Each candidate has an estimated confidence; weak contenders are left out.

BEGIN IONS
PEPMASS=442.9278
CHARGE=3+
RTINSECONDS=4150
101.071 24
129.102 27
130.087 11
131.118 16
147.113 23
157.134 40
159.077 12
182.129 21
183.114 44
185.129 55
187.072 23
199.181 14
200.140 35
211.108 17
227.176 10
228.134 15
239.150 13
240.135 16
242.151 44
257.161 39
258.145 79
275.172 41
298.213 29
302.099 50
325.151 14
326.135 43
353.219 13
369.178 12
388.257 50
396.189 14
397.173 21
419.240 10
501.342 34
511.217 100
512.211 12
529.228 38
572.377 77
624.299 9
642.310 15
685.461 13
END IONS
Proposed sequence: QVDADILALLQK
Confidence: 99%
Modifications: none; Elemental formula: C59H103N15O19; Monoisotopic mass: 1325.7555 Da; Error: +4.6 ppm; Intensity explained: 87%; Bond coverage: 8 of 11; Order taken from the database: Q1-V2, D3-D5
Labelled peaks: 511.217 = b5-H2O; 258.145 = y2-NH3; 572.377 = y5; 185.129 = internal LA; 302.099 = internal DAD; 388.257 = y3; 242.151 = internal LQ; 326.135 = b3-NH3; 275.172 = y2; 157.134 = internal LA-CO; 257.161 = y2-H2O; 529.228 = b5; 200.140 = a2; 501.342 = y4; 298.213 = internal ILA; 129.102 = y1-H2O; 101.071 = a1; 187.072 = internal DA; 147.113 = y1; 397.173 = b4-NH3; 211.108 = b2-NH3; 228.134 = b2; 642.310 = b6; 199.181 = internal IL-CO; 396.189 = b4-H2O; 325.151 = b3-H2O; 685.461 = y6; 159.077 = internal DA-CO; 130.087 = y1-NH3; 227.176 = internal IL; 624.299 = b6-H2O

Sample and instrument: Proteolysis: trypsin. The mass spectrometer was Q Exactive.